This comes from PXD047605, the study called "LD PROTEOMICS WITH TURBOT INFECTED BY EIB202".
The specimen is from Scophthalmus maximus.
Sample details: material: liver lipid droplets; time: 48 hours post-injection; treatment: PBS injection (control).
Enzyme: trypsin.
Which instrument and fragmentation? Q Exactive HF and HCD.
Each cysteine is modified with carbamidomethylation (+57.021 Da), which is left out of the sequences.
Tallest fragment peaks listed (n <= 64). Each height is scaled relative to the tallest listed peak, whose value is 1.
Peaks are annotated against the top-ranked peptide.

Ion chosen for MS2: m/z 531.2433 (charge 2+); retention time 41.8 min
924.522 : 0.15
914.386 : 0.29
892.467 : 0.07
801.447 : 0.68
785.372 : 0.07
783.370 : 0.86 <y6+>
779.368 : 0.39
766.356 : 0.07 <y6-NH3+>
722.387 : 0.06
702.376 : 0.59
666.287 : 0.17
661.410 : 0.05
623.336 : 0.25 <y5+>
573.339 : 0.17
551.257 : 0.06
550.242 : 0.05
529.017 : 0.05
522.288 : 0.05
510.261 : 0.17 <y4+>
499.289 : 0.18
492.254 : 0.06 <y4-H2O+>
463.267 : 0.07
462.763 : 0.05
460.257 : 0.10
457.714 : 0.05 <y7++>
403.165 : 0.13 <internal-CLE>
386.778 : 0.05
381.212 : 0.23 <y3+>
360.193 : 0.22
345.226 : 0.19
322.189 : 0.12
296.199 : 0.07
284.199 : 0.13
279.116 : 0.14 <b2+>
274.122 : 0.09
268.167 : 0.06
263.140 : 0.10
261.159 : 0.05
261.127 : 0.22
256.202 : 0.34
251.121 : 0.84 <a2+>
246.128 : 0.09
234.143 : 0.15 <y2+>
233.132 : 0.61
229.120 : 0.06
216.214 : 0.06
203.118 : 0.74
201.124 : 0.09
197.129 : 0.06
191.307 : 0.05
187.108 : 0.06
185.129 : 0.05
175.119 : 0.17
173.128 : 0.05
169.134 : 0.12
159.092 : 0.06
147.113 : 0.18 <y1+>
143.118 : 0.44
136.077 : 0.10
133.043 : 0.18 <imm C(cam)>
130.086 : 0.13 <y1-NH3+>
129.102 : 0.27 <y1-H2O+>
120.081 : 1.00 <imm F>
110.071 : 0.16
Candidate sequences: {"FMCLEFSK": 0.99}
Modifications: only the fixed ones
Calculated monoisotopic mass: 1060.4722 Da
Cleavages seen: 7 of 7
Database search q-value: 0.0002
Protein: 2-methoxy-6-polyprenyl-1,4-benzoquinol methylase, mitochondrial (COQ5, A0A6A4SJG8)
Position in protein: 243-250
Taxon: Scophthalmus maximus
Further peaks fit a co-eluting peptide: M[+15.9949]LVELDLGR, charge 2, m/z 531.29; its peaks: y1+ 175.119, b2+ 261.127, y3+ 345.226, b3+ 360.193, y5+ 573.339, y6+ 702.376, y7+ 801.447